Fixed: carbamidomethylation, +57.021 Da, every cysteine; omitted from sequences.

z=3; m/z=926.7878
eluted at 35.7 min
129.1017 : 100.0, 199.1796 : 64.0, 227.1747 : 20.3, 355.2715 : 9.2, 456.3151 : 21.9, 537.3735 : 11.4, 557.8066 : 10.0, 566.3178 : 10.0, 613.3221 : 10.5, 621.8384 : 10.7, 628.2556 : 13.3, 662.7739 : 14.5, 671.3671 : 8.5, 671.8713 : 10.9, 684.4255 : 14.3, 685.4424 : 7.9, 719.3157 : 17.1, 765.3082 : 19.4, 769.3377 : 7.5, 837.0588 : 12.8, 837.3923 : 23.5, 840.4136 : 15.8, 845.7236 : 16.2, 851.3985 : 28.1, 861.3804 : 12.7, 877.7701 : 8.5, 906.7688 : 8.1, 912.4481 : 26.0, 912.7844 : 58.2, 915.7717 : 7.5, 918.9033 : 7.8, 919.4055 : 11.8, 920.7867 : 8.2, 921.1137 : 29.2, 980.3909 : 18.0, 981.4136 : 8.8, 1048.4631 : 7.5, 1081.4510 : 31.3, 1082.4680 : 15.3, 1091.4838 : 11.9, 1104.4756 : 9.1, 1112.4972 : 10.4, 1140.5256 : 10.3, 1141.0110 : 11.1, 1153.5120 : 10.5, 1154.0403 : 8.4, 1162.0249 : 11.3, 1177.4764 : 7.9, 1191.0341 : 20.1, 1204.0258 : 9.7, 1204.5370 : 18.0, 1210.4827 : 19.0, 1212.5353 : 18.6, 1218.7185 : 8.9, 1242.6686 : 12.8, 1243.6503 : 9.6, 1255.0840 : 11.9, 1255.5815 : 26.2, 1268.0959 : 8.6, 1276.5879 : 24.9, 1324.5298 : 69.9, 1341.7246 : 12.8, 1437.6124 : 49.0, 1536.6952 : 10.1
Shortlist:
1. LIKTVETR(+0.98)DGQVINETSQHHDDLE, probability 70%
2. LIKTVETRDGQ(+0.98)VINETSQHHDDLE, probability 25%
Protein: Vimentin (VIM, P08670)
Position in protein: 443-466
Measured neutral mass: 2777.342 Da
Peak labels under the best match: 199.1796 a2; 227.1747 b2; 355.2715 b3; 456.3151 b4; 537.3735 b5-H2O; 557.8066 b10++; 613.3221 b11-NH3++; 621.8384 b11++; 628.2556 y5; 662.7739 y11++; 671.3671 b12++; 671.8713 b12++ isotope; 684.4255 b6; 719.3157 y12++; 765.3082 y6; 851.3985 y22+++; 861.3804 y15++; 918.9033 y16++; 919.4055 y16++ isotope; 920.7867 precursor-H2O+++; 921.1137 precursor-NH3+++; 980.3909 y8; 1081.4510 y9; 1112.4972 y19++; 1153.5120 y20-NH3++; 1162.0249 y20++; 1204.0258 y21-NH3++; 1204.5370 y21-NH3++ isotope; 1210.4827 y10; 1212.5353 y21++; 1242.6686 b11; 1268.0959 y22-NH3++; 1276.5879 y22++; 1324.5298 y11; 1341.7246 b12; 1437.6124 y12; 1536.6952 y13

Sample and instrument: Species sampled: Homo sapiens. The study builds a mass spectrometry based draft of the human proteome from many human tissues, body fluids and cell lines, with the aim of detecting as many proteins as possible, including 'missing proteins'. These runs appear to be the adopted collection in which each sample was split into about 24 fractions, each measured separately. Acquired with HCD fragmentation.